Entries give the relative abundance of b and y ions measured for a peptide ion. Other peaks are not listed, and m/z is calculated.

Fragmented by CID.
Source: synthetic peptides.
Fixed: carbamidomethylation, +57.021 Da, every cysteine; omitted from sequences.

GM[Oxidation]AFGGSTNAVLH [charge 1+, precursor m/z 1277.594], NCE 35
> 1122.525 (1000) (b12)
> 910.372 (513) (b10)
> 1002.500 (487) (y10)
> 1073.537 (487) (y11)
> 855.432 (461) (y9)
> 1009.441 (449) (b11)
> 798.410 (192) (y8)
> 553.309 (167) (y5)
> 654.357 (167) (y6)
> 741.389 (103) (y7)
> 439.266 (51) (y4)
> 839.335 (51) (b9)
> 537.213 (38) (b6)
> 480.191 (26) (b5)
> 725.292 (26) (b8)

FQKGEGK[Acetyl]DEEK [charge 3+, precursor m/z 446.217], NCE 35
> 531.249 (1000) (b9(2+))
> 595.288 (490) (y10(2+))
> 276.155 (450) (y2)
> 520.225 (370) (y4)
> 467.212 (210) (y8(2+))
> 374.180 (190) (y6(2+))
> 405.198 (130) (y3)
> 590.293 (120) (b5)
> 345.669 (110) (y5(2+))
> 409.214 (80) (b7(2+))
> 747.352 (80) (y6)
> 147.113 (70) (y1)
> 933.416 (50) (y8)
> 295.650 (40) (b5(2+))
> 461.251 (40) (b4)
> 260.616 (30) (y4(2+))
> 324.161 (30) (b6(2+))
> 438.701 (30) (y7(2+))
> 690.330 (30) (y5)
> 231.129 (20) (b4(2+))
> 647.315 (20) (b6)
> 404.229 (10) (b3)
> 817.420 (10) (b7)
> 932.447 (10) (b8)

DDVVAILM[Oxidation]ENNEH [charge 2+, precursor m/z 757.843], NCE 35
> 902.367 (1000) (y7)
> 789.283 (620) (y6)
> 726.403 (580) (b7)
> 1086.488 (580) (y9)
> 613.319 (500) (b6)
> 1015.451 (390) (y8)
> 642.248 (360) (y5)
> 500.235 (320) (b5)
> 873.439 (250) (b8)
> 593.282 (220) (y10(2+))
> 429.198 (210) (b4)
> 1116.524 (200) (b10)
> 330.130 (190) (b3)
> 513.205 (180) (y4)
> 1002.481 (180) (b9)
> 642.816 (160) (y11(2+))
> 1359.610 (150) (b12)
> 399.162 (140) (y3)
> 700.330 (100) (y12(2+))
> 1185.557 (80) (y10)
> 1230.567 (60) (b11)
> 285.119 (40) (y2)
> 543.748 (30) (y9(2+))
> 231.061 (10) (b2)
> 508.229 (10) (y8(2+))

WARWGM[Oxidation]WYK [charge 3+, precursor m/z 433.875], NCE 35
> 557.269 (1000) (y8(2+))
> 577.255 (430) (b8(2+))
> 521.750 (310) (y7(2+))
> 496.255 (210) (y3)
> 643.291 (70) (y4)
> 310.176 (60) (y2)
> 147.113 (40) (y1)
> 322.149 (40) (y4(2+))
> 248.631 (20) (y3(2+))
> 258.124 (20) (b2)
> 402.684 (20) (b6(2+))
> 414.225 (20) (b3)
> 700.312 (20) (y5)
> 350.660 (10) (y5(2+))

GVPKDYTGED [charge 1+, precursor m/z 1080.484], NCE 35
> 924.395 (1000) (y8)
> 947.447 (170) (b9)
> 660.335 (50) (b6)
> 761.383 (50) (b7)
> 497.272 (20) (b5)
> 818.404 (20) (b8)
> 827.342 (20) (y7)